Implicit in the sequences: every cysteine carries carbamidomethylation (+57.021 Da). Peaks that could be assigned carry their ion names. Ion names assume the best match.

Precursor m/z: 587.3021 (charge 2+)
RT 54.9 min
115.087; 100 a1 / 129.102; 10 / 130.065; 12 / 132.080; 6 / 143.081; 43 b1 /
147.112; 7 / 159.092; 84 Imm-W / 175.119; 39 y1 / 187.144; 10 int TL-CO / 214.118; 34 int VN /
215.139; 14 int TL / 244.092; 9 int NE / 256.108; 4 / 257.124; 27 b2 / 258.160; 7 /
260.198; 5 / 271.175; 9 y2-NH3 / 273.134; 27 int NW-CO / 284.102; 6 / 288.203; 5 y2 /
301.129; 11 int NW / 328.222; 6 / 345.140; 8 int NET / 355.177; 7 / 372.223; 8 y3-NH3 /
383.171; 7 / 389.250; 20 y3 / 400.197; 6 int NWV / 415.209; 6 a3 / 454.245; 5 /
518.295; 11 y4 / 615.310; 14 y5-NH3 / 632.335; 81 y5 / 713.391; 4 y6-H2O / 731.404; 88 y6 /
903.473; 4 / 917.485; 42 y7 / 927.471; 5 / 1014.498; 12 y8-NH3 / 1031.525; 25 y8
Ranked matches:
* [Carbamyl]-VNWVNETLR, 99%
Mods: carbamylation on the N-terminus; Elemental formula: C51H80N16O16; Theoretical neutral mass: 1172.5938 Da; Precursor mass error: -3.6 ppm; Share of listed intensity explained: 89%; Measured neutral mass: 1172.590 Da; Residues the ladder does not order: none

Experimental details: The specimen is from Homo sapiens. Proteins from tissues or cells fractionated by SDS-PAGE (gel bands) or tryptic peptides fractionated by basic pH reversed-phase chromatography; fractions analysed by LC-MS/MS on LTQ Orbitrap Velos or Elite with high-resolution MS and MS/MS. Experimental condition: clinical group: histologically normal; time: adult; material: monocytes; extract: basic reversed-phase peptide fractionation; method: basic reversed-phase fractionation, LTQ Orbitrap Velos; fraction: 12. Fragmentation by HCD.